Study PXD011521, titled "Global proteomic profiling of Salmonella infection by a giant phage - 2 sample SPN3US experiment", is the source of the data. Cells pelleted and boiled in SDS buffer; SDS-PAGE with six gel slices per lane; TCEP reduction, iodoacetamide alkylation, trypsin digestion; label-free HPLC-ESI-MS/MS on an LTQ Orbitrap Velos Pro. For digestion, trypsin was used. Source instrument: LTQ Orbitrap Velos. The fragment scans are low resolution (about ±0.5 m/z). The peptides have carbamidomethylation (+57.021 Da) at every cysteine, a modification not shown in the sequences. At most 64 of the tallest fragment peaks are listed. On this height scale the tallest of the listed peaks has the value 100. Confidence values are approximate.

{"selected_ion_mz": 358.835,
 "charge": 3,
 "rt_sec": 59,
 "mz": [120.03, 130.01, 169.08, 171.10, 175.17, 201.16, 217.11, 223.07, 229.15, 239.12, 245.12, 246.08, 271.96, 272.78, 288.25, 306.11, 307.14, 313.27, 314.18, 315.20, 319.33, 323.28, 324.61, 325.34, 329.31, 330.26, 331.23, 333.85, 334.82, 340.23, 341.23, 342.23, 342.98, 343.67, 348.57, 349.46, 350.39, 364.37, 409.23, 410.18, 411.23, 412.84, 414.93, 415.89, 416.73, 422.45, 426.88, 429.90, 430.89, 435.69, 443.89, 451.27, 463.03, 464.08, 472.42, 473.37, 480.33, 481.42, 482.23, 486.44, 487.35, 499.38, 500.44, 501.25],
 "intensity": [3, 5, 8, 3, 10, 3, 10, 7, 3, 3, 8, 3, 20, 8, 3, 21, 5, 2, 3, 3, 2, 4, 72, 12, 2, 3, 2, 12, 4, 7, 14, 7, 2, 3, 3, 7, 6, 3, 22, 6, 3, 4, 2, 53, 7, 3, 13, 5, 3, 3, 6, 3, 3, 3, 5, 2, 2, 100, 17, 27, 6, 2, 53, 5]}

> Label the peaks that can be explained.
y3+ = 409.23, y6++ = 415.89, y7++ = 481.42, b2+ = 245.12, b5++ = 333.85, b6++ = 426.88, b7++ = 500.44, b5-H2O++ = 324.61, a2+ = 217.11, Imm-F = 120.03, y3+ iso1 = 410.18

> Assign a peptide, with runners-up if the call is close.
LMFHHWFG (0.99)